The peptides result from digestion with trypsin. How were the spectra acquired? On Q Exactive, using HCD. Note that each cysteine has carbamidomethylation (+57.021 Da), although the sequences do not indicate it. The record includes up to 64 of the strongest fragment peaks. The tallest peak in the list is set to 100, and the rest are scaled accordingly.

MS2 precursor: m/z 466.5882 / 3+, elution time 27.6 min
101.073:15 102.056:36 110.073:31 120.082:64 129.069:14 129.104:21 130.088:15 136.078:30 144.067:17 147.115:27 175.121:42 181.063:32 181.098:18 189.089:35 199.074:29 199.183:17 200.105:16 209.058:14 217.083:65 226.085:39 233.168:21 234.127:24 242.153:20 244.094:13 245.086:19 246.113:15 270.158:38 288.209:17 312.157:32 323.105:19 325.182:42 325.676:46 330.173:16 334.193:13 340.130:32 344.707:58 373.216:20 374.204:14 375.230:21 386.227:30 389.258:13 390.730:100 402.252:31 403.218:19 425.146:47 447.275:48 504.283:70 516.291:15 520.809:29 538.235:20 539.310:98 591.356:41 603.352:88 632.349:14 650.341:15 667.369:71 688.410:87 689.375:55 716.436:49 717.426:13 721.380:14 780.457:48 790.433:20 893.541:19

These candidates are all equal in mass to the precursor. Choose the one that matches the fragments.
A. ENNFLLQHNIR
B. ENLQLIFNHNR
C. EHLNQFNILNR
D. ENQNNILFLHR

Option A. b and y ions matched in the spectrum: 11 for A, 2 for B, 2 for C and 2 for D.

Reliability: 99%
Peak assignments: 175.121: y1; 288.209: y2; 402.252: y3; 539.310: y4; 270.158: y4^2+; 667.369: y5; 334.193: y5^2+; 780.457: y6; 390.730: y6^2+; 893.541: y7; 447.275: y7^2+; 520.809: y8^2+; 244.094: b2; 650.341: y5-17; 325.676: y5-17^2+; 226.085: b2-18; 340.130: b3-18; 102.056: a1; 101.073: Q immonium; 110.073: H immonium; 120.082: F immonium